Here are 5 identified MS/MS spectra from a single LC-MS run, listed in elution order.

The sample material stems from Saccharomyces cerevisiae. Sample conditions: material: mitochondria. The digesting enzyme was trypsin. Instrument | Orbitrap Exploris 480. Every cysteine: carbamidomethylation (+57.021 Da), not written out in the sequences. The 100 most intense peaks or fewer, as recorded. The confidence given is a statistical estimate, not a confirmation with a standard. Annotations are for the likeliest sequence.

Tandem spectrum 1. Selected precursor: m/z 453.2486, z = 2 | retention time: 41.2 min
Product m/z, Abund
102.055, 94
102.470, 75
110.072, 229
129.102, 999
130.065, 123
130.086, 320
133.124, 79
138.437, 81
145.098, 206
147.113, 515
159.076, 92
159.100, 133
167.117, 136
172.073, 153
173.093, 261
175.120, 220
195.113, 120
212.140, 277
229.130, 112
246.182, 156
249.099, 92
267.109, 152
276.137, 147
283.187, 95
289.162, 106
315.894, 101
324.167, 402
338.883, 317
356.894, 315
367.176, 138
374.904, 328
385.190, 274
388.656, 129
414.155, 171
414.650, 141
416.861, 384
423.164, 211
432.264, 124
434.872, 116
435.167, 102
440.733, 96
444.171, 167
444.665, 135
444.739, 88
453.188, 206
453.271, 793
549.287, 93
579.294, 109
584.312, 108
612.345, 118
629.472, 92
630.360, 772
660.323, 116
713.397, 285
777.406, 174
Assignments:
147.113,y(1)+
246.182,y(2)+
432.264,y(3)+
630.360,y(5)+
777.406,y(6)+
276.137,b(2)+
660.323,b(5)+
129.102,y(1)-H2O+
130.086,y(1)-NH3+
612.345,y(5)-H2O+
713.397,y(6)-CH4SO+
212.140,b(2)-CH4SO+
444.739,prec-NH3++
367.176,internal PTW-H2O
385.190,internal PTW
Assignment: KM[+15.9949]PTWVK (confidence 99%)
Error: -1.6 ppm
Backbone bonds with an ion: 5 of 6
Organism: Saccharomyces cerevisiae

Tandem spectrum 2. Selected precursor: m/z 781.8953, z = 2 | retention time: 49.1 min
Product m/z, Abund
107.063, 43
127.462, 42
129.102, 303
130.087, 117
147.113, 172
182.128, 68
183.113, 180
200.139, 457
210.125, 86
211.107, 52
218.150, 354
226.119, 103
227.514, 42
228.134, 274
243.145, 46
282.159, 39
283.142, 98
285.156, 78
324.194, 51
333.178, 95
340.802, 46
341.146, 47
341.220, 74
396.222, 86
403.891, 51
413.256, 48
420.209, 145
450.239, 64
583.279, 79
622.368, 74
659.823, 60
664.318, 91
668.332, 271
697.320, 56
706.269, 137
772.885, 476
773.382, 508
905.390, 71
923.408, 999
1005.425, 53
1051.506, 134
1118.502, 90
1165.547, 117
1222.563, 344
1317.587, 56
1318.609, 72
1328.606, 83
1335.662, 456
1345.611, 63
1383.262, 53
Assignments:
147.113,y(1)+
218.150,y(2)+
333.178,y(3)+
420.209,y(4)+
583.279,y(5)+
697.320,y(6)+
923.408,y(8)+
1051.506,y(9)+
1165.547,y(10)+
1222.563,y(11)+
1335.662,y(12)+
668.332,y(12)++
228.134,b(2)+
341.220,b(3)+
129.102,y(1)-H2O+
130.087,y(1)-NH3+
905.390,y(8)-H2O+
1318.609,y(12)-NH3+
659.823,y(12)-NH3++
210.125,b(2)-H2O+
211.107,b(2)-NH3+
324.194,b(3)-NH3+
622.368,b(6)-H2O+
1328.606,b(12)-NH3+
664.318,b(12)-H2O++
200.139,a(2)+
772.885,prec-H2O++
773.382,prec-NH3++
243.145,internal NK
285.156,internal LGN
341.146,internal PEN
706.269,internal PENYSD
Assignment: QVLGNKPENYSDAK (confidence 99%)
Error: +1.5 ppm
Backbone bonds with an ion: 11 of 13
Organism: Saccharomyces cerevisiae

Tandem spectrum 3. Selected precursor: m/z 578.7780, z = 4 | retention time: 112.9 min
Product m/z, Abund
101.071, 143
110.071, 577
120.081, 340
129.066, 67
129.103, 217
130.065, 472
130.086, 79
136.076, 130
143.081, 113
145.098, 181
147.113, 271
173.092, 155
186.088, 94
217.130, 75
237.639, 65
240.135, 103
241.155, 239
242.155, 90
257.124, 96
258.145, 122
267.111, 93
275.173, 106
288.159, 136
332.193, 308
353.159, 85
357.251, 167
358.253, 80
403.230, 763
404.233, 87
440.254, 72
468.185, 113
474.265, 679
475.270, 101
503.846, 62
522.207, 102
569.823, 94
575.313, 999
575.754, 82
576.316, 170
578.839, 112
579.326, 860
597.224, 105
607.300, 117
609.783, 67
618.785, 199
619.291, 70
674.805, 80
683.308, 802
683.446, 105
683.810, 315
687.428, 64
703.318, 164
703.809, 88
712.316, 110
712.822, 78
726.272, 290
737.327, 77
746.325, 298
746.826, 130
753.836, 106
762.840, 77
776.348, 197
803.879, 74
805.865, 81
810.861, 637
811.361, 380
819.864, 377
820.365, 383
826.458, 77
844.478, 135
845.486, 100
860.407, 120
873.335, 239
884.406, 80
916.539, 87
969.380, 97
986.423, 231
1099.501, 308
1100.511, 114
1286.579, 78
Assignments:
147.113,y(1)+
275.173,y(2)+
332.193,y(3)+
403.230,y(4)+
474.265,y(5)+
237.639,y(5)++
575.313,y(6)+
288.159,y(6)++
607.300,y(11)++
353.159,b(3)+
468.185,b(4)+
597.224,b(5)+
726.272,b(6)+
873.335,b(7)+
986.423,b(8)+
1099.501,b(9)+
618.785,b(10)++
683.308,b(11)++
776.348,b(12)++
819.864,b(13)++
129.103,y(1)-H2O+
130.086,y(1)-NH3+
258.145,y(2)-NH3+
969.380,b(8)-NH3+
609.783,b(10)-H2O++
674.805,b(11)-NH3++
810.861,b(13)-H2O++
860.407,b(14)-H2O++
129.066,internal AG
143.081,internal AA
145.098,internal TA-CO
173.092,internal TA
186.088,internal GQ
257.124,internal AGQ
267.111,internal HE
101.071,imm Q
110.071,imm H
120.081,imm F
404.233,y(4)+ iso1
475.270,y(5)+ iso1
576.316,y(6)+ iso1
619.291,b(10)++ iso1
683.810,b(11)++ iso1
811.361,b(13)-H2O++ iso1
820.365,b(13)++ iso1
1100.511,b(9)+ iso1
Assignment: NTHDEEFLIHEWSVTAAGQK (confidence 99%)
Error: -1.7 ppm
Backbone bonds with an ion: 17 of 19
Organism: Saccharomyces cerevisiae

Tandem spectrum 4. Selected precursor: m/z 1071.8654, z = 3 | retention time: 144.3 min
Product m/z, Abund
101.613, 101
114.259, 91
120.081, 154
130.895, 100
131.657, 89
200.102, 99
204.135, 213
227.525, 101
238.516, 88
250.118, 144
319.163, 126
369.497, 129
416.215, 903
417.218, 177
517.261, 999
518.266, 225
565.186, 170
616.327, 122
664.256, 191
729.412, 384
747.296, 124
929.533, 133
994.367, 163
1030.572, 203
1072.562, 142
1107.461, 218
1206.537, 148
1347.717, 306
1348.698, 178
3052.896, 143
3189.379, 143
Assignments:
204.135,y(2)+
319.163,y(3)+
416.215,y(4)+
517.261,y(5)+
616.327,y(6)+
729.412,y(7)+
929.533,y(9)+
1030.572,y(10)+
1347.717,y(13)+
565.186,b(5)+
664.256,b(6)+
994.367,b(9)+
1107.461,b(10)+
1206.537,b(11)+
250.118,a(2)+
200.102,internal AQ
120.081,imm F
417.218,y(4)+ iso1
518.266,y(5)+ iso1
Assignment: NYDGDVQSDIVAQGFGSLGLM[+15.9949]TSILVTPDGK (confidence 90%)
Error: +6.1 ppm
Backbone bonds with an ion: 14 of 30
Organism: Saccharomyces cerevisiae

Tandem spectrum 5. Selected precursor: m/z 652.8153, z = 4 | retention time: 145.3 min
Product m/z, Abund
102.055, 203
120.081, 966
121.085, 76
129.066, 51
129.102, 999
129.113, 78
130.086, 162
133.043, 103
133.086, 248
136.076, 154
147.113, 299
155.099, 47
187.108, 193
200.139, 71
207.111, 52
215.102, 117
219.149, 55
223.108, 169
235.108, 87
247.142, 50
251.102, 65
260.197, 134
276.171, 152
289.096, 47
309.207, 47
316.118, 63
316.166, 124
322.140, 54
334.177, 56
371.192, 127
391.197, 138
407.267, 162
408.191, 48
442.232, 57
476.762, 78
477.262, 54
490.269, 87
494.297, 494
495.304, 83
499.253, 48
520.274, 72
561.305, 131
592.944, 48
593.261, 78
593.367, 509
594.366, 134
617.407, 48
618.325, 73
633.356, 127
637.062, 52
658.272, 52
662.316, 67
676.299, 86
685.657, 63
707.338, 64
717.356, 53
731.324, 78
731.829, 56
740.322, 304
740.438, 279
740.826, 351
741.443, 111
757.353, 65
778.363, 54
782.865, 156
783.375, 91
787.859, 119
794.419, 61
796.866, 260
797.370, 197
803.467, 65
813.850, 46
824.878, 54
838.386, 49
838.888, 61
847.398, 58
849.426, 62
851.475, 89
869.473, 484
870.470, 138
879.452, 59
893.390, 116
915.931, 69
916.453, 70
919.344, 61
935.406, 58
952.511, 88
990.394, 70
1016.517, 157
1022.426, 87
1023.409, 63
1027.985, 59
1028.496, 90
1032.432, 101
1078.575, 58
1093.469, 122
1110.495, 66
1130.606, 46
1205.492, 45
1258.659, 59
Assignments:
147.113,y(1)+
260.197,y(2)+
407.267,y(3)+
494.297,y(4)+
593.367,y(5)+
740.438,y(6)+
869.473,y(7)+
1016.517,y(8)+
1258.659,y(10)+
915.931,y(15)++
276.171,b(2)+
391.197,b(3)+
490.269,b(4)+
561.305,b(5)+
618.325,b(6)+
778.363,b(7)+
893.390,b(8)+
1022.426,b(9)+
1093.469,b(10)+
740.322,b(13)++
796.866,b(14)++
129.102,y(1)-H2O+
130.086,y(1)-NH3+
851.475,y(7)-H2O+
952.511,y(8)-CH4SO+
849.426,y(14)-H2O++
731.324,b(13)-H2O++
787.859,b(14)-H2O++
129.066,internal AG
187.108,internal VS
200.139,internal AK
215.102,internal DV
235.108,internal SF
289.096,internal AGC
316.166,internal FVS-H2O
334.177,internal FVS
102.055,imm E
120.081,imm F
133.043,imm C(cam)
121.085,imm F iso1
495.304,y(4)+ iso1
594.366,y(5)+ iso1
731.829,b(13)-H2O++ iso1
740.826,b(13)++ iso1
741.443,y(6)+ iso1
797.370,b(14)++ iso1
870.470,y(7)+ iso1
Assignment: FKDVAGCDEAKEEIM[+15.9949]EFVSFLK (confidence 99%)
Error: +3.2 ppm
Backbone bonds with an ion: 19 of 21
Organism: Saccharomyces cerevisiae